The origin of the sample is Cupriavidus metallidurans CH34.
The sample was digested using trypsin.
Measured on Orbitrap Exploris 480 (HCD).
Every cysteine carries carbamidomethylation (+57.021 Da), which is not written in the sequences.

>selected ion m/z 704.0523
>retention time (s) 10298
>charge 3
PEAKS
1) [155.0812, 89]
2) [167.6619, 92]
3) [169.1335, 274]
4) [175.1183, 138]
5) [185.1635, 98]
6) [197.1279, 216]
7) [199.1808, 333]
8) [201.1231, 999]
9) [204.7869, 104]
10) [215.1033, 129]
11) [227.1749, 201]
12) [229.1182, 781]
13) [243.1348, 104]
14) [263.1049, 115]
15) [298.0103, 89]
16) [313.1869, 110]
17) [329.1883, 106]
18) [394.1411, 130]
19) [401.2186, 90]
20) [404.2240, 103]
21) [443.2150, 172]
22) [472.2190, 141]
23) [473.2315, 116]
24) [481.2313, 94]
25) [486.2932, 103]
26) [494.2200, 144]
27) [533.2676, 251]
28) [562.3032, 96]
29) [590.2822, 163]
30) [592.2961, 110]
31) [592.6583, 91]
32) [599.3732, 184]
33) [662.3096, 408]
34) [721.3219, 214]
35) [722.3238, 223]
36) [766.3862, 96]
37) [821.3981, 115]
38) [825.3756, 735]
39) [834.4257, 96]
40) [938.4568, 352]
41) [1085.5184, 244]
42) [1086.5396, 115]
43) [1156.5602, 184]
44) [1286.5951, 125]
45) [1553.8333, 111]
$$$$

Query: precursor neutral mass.
Taking the proton mass 1.00728 off the m/z and then multiplying by 3 gives 2109.135 Da.

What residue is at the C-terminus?
The residue is arginine (R).

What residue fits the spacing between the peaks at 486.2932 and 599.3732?
That is a gap of 113.0800, so it matches leucine or isoleucine (L/I) (residue mass 113.0841).

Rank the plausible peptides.
1. ILATSLLIEAFLYEEQTR: secure, 99%

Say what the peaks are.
[(175.1183, "y(1)"), (199.1808, "a(2)"), (227.1749, "b(2)"), (404.2240, "y(3)"), (486.2932, "b(5)"), (533.2676, "y(4)"), (599.3732, "b(6)"), (662.3096, "y(5)"), (825.3756, "y(6)"), (938.4568, "y(7)"), (1085.5184, "y(8)"), (1156.5602, "y(9)")]

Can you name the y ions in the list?
y1, y3, y4, y5, y6, y7, y8 and y9.